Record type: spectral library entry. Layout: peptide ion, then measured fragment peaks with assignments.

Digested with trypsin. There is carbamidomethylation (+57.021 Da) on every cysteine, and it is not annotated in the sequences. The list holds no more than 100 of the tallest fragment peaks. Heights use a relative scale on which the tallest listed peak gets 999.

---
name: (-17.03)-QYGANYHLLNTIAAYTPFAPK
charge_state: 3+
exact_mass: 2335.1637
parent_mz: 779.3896
mz: [86.092, 86.110, 129.097, 136.065, 136.074, 171.068, 177.099, 198.075, 216.088, 217.124, 244.157, 245.118, 251.094, 251.142, 261.963, 275.088, 279.088, 299.121, 301.130, 304.122, 315.191, 316.153, 316.172, 332.117, 344.141, 346.166, 375.161, 387.180, 394.101, 394.125, 395.114, 396.124, 403.157, 407.173, 415.163, 417.205, 487.282, 517.186, 544.357, 559.313, 562.262, 580.271, 629.811, 630.290, 633.290, 641.325, 651.290, 660.362, 660.389, 680.259, 694.353, 704.336, 722.328, 724.358, 774.438, 789.326, 800.305, 801.436, 803.464, 817.320, 817.356, 823.438, 838.440, 894.462, 894.484, 902.416, 930.388, 930.420, 947.495, 949.511, 951.489, 951.525, 965.488, 965.533, 966.520, 967.500, 1043.474, 1043.508, 1063.622, 1064.577, 1065.606, 1157.515, 1157.538, 1157.556, 1157.589, 1214.532, 1214.583, 1240.553, 1240.568, 1240.596, 1240.647, 1258.553, 1258.567, 1258.610, 1258.659, 1259.591, 1347.741, 1353.671, 1443.680, 1445.700]
int: [630, 119, 119, 158, 227, 145, 132, 185, 251, 145, 446, 280, 253, 145, 119, 224, 145, 119, 119, 119, 304, 330, 119, 250, 119, 192, 145, 179, 158, 158, 158, 290, 162, 119, 145, 158, 140, 185, 116, 883, 145, 251, 171, 155, 112, 145, 211, 477, 132, 158, 156, 122, 158, 110, 165, 244, 132, 132, 158, 680, 250, 585, 119, 559, 280, 188, 382, 522, 277, 412, 119, 254, 978, 549, 345, 128, 372, 999, 320, 165, 132, 477, 451, 509, 171, 122, 264, 812, 382, 467, 145, 435, 171, 145, 172, 422, 122, 186, 139, 116]
assignment: [null, null, null, null, "imm(Y)", null, null, null, null, null, null, null, null, null, null, null, null, null, null, "a(3)", null, null, null, "b(3)", null, null, "a(4)", null, null, null, null, null, "b(4)", null, null, null, null, null, null, "y(5)", null, null, null, null, null, null, null, "y(6)", null, "b(6)", null, null, null, null, null, "a(7)", "b(7)-NH3", null, null, "b(7)", null, "y(7)", null, "y(8)", null, null, null, "b(8)", "y(9)-H2O", null, null, null, "y(9)", null, null, "y(17)^2", "b(9)", null, null, null, null, null, "b(10)", null, null, null, null, null, "b(11)-H2O", null, null, null, "b(11)", null, null, null, null, "b(12)-H2O", null, null]
Confidence in the match: 0.99

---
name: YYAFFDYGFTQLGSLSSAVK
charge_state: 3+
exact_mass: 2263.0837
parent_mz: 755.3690
mz: [210.025, 215.139, 217.134, 230.114, 235.108, 247.075, 249.276, 286.177, 299.139, 317.218, 327.133, 334.106, 383.562, 398.172, 416.260, 435.270, 487.296, 491.282, 558.339, 570.042, 574.316, 604.371, 645.301, 688.408, 691.393, 718.370, 730.414, 748.421, 799.435, 807.331, 817.446, 822.370, 861.506, 886.347, 923.466, 930.536, 972.542, 989.581, 999.414, 1027.416, 1034.501, 1184.519, 1263.620, 1294.668, 1399.602, 1663.621]
int: [60, 74, 57, 48, 34, 34, 27, 29, 327, 40, 215, 168, 32, 126, 53, 37, 73, 88, 64, 37, 79, 63, 69, 41, 52, 67, 46, 999, 83, 39, 109, 362, 232, 395, 47, 74, 52, 51, 55, 97, 48, 198, 58, 112, 248, 51]
assignment: [null, null, null, "int TQ", "int YA", null, null, null, "a(2)", "y(3)", "b(2)", null, null, "b(3)", null, null, null, "y(5)", null, null, null, "y(6)", null, null, "y(7)", null, "y(8)-H2O", "y(8)", null, "b(6)", null, null, "y(9)", null, null, null, "y(10)-NH3", "y(10)", null, "b(8)", null, null, null, null, null, null]
Confidence in the match: 0.99